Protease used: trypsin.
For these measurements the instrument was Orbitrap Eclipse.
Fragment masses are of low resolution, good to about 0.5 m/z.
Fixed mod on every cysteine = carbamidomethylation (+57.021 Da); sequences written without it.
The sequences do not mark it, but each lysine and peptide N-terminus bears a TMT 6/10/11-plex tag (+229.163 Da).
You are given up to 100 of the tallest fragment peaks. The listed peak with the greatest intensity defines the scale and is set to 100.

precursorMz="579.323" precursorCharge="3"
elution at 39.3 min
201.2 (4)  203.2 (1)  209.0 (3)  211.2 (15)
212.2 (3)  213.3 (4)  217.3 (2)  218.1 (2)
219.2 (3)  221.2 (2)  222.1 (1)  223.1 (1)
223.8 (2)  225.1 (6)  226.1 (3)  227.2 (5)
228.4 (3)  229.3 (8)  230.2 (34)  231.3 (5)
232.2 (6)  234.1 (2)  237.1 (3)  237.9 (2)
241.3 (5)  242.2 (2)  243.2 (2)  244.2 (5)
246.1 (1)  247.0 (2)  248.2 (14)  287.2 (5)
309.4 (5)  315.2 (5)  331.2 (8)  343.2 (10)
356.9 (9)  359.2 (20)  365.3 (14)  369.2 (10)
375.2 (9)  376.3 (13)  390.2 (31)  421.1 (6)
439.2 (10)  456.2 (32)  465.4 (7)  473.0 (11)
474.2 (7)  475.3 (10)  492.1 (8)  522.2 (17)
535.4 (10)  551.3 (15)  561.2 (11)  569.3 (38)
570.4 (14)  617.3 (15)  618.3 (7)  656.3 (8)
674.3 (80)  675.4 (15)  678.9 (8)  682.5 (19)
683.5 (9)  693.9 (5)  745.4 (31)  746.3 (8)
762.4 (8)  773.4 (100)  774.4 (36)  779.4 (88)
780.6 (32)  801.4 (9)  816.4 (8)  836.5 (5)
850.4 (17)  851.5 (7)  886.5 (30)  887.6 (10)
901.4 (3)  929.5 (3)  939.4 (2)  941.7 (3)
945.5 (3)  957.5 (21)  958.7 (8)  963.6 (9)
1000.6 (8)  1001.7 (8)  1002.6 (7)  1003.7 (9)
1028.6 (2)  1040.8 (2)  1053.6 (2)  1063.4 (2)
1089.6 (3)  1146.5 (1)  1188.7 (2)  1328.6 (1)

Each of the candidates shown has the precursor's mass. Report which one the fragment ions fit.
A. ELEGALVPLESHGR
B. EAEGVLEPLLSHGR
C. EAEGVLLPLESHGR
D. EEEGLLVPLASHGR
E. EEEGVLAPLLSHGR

Answer: E
Match counts for b and y ions: 6 for A, 11 for B, 7 for C, 9 for D and 16 for E.

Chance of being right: 99%
Identified fragments: y2 232.2, y3 369.2, y4 456.2, y5 569.3, y6 682.5, y7 779.4, y7++ 390.2, y8 850.4, y9 963.6, b1 359.2, b3 617.3, b4 674.3, b5 773.4, b6 886.5, b7 957.5, y4-NH3 439.2, y7-NH3 762.4, b4-H2O 656.3, a1 331.2, a5 745.4, y5-H2O or y11-H2O++ 551.3, y5 13C 570.4, b3 13C 618.3, b4 13C 675.4, y6 13C 683.5, b5 13C 774.4, y8 13C 851.5, b6 13C 887.6, b7 13C 958.7